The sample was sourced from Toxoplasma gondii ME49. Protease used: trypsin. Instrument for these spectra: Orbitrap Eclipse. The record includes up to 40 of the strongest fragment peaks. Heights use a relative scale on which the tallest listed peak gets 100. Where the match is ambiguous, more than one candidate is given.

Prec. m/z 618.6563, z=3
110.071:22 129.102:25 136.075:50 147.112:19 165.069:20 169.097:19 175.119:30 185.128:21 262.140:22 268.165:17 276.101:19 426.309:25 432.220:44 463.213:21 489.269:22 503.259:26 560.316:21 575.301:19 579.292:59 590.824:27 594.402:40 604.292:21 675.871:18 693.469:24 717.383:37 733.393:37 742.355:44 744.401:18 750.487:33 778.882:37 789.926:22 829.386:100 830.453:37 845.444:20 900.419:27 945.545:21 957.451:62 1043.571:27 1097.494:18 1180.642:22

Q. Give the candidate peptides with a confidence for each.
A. M[Oxidation]QIDGIHNVLIDNIDK (0.99)

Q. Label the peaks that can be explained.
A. 147.112 y1 | 262.140 y2 | 489.269 y4 | 604.292 y5 | 717.383 y6 | 830.453 y7 | 1043.571 y9 | 1180.642 y10 | 590.824 y10 2+ | 675.871 y12 2+ | 733.393 y13 2+ | 789.926 y14 2+ | 276.101 b2 | 463.213 b8 2+ | 129.102 y1-H2O | 845.444 y15-NH3 2+ | 110.071 imm. H

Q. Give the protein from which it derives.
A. Vesicle-associated membrane protein, putative (TGME49_230430, A0A125YLL7), residues 132 to 147.